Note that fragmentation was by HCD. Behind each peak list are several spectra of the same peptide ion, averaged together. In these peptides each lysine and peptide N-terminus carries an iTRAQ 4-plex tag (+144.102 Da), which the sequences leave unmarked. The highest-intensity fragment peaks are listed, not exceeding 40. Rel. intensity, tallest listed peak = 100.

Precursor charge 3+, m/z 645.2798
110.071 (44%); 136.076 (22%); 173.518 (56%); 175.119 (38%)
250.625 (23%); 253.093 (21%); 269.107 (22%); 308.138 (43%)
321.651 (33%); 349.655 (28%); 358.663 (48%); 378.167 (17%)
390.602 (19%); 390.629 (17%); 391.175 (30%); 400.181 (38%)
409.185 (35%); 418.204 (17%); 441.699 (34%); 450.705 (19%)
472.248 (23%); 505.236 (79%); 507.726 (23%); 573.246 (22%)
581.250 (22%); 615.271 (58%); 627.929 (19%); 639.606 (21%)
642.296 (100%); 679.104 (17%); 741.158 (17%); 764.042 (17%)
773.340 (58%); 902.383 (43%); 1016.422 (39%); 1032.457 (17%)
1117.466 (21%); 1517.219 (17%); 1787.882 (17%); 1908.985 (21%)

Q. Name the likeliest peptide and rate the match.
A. SMHDTTTNEMHSNER
Reliability: high, 99%

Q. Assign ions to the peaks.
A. {"110.07": "H immonium", "175.12": "y1", "250.63": "b3(2+)", "253.09": "HD internal", "269.11": "MH internal", "308.14": "b4(2+)", "321.65": "y5(2+)", "349.66": "b5-H2O(2+)", "358.66": "b5(2+)", "378.17": "y6-H2O(2+)", "409.19": "b6(2+)", "418.20": "y3", "450.71": "b7-H2O(2+)", "472.25": "a3", "505.24": "y4", "507.73": "b8-H2O(2+)", "581.25": "b9(2+)", "615.27": "b4", "639.61": "precursor-NH3(3+)", "642.30": "y5", "773.34": "y6", "902.38": "y7", "1016.42": "y8", "1032.46": "b8", "1117.47": "y9"}

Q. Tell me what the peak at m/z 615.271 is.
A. Assignment for m/z 615.271: b4, i.e. the first 4 residues (SMHD), charge 1+.

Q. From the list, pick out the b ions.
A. b3, b4, b5, b6, b8 and b9.

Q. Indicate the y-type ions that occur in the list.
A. y1, y3, y4, y5, y6, y7, y8 and y9.